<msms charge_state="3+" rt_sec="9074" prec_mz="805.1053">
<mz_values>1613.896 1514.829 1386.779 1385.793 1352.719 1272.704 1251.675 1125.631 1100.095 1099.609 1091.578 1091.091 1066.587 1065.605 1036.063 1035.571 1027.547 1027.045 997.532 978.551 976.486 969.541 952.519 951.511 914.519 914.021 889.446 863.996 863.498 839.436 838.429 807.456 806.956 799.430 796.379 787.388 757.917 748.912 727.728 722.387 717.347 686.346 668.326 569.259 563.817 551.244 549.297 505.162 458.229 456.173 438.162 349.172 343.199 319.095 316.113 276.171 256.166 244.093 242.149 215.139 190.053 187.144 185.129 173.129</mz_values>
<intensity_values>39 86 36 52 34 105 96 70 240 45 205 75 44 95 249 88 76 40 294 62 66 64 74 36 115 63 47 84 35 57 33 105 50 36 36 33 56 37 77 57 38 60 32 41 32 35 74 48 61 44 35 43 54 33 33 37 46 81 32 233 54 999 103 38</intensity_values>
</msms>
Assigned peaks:
y(3) +SDK: 349.17
y(5) +SL: 549.30
y(6) +H: 686.35
y(7) +T: 787.39
y(9) +PL: 997.53
y(10) +K: 1125.63
y(11) +F: 1272.70
y(12) +I: 1385.79
y(13) +Q(deam): 1514.83
y(13)²⁺: 757.92
y(14) +V: 1613.90
y(14)²⁺: 807.46
y(15)²⁺ +L: 864.00
y(16)²⁺ +T: 914.52
y(17)²⁺ +Q: 978.55
y(18)²⁺ +D: 1036.06
y(19)²⁺ +Q: 1100.10
b(2) +TL: 215.14
b(3) +Q: 343.20
b(4) +D: 458.23
y(17)-H2O²⁺: 969.54
y(18)-H2O²⁺: 1027.05
y(18)-NH3²⁺: 1027.55
y(19)-H2O²⁺: 1091.09
y(19)-NH3²⁺: 1091.58
b(5)-NH3: 569.26
b(13)-NH3²⁺: 748.91
a(2): 187.14
prec-NH3³⁺: 799.43
int LQ: 242.15
int QD: 244.09
int FK: 276.17
Putative peptide: TLQDQTLVQ(deam)IFKPLTHSLSDK (confidence 90%)
Mods: deamidation on Q9
Chemical formula: C108H177N27O35
Precursor mass error: +1.7 ppm
Bonds covered: 15 of 20
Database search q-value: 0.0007
Protein: PHD finger protein 3 (PHF3, Q92576)
Residues: 579-599
Organism: Homo sapiens
Stretches of unproven order: T1-L2, P13-L14, S17-L18, S19-K21

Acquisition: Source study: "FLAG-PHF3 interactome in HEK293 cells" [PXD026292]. Derived from Homo sapiens. Conditions of this sample: strain: HEK293T; material: cells (anti-FLAG immunoprecipitate); time: 48 h after transfection. Digestion was done with trypsin. Instrument = Q Exactive; fragmentation = HCD.